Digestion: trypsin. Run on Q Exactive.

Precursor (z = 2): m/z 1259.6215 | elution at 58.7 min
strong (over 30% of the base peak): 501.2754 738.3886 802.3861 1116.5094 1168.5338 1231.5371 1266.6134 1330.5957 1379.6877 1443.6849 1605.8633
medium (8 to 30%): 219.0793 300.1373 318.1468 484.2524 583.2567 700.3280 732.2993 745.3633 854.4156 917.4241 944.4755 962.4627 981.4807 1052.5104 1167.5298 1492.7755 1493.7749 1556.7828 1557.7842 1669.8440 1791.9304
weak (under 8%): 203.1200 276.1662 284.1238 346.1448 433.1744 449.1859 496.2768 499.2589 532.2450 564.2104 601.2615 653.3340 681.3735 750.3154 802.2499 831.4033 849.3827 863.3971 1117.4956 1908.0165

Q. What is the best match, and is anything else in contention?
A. VMSMVDSVLLLVDAQDGPM[Oxidation]PQTR
Confidence: 0.99

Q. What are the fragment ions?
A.
y7-CH4SO: 738.3886
y7: 802.3861
y13: 1443.6849
y13-CH4SO: 1379.6877
y12: 1330.5957
y11: 1231.5371
y4: 501.2754
y10: 1116.5094
y15-CH4SO: 1605.8633
y11-CH4SO iso1: 1168.5338
y11-CH4SO: 1167.5298
y10-CH4SO: 1052.5104
y14 iso1: 1557.7842
y15: 1669.8440
y14-CH4SO iso1: 1493.7749
b3: 318.1468
y14-CH4SO: 1492.7755
y14: 1556.7828
y8: 917.4241
b7-H2O: 732.2993
b3-H2O: 300.1373
int MS: 219.0793
y6: 745.3633
b9: 962.4627
y4-NH3: 484.2524
b4: 449.1859
b8: 849.3827
b7: 750.3154
int MVD: 346.1448
y2: 276.1662
int SMVD: 433.1744
a2: 203.1200

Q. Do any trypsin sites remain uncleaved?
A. Missed cleavages: none.

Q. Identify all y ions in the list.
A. y2, y4, y6, y7, y8, y10, y11, y12, y13, y14 and y15.